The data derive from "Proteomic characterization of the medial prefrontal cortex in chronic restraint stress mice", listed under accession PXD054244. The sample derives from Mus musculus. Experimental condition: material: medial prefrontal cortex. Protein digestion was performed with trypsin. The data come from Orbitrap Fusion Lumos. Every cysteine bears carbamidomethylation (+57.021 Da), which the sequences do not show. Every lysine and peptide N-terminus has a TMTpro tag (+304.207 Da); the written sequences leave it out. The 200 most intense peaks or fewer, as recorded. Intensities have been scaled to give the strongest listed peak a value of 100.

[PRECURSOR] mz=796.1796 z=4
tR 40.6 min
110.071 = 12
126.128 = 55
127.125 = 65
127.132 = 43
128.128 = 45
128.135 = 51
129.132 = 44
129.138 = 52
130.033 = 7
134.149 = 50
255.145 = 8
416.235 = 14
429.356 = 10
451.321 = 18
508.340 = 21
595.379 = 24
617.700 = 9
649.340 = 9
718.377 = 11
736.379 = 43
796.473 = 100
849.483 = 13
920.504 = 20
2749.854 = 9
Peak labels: 451.321 is y1 +K | 508.340 is y2 +G | 595.379 is y3 +S | 649.340 is b3 +TEN | 736.379 is b4 +S | 920.504 is b6 +LA | 718.377 is b4-H2O | 126.128 is tag reporter | 127.125 is tag reporter | 127.132 is tag reporter | 128.128 is tag reporter | 128.135 is tag reporter | 129.132 is tag reporter | 129.138 is tag reporter | 134.149 is tag reporter
Likeliest peptide: TENSLASGEASAMKEETELSGK (90%)
PTMs: only the fixed ones
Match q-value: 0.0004
Protein match: Spliceosome associated factor 3, U4/U6 recycling protein (Sart3, Q9JLI8)
Residues: 648-669
Residues the ladder does not order: T1-N3, L5-A6, S7-L19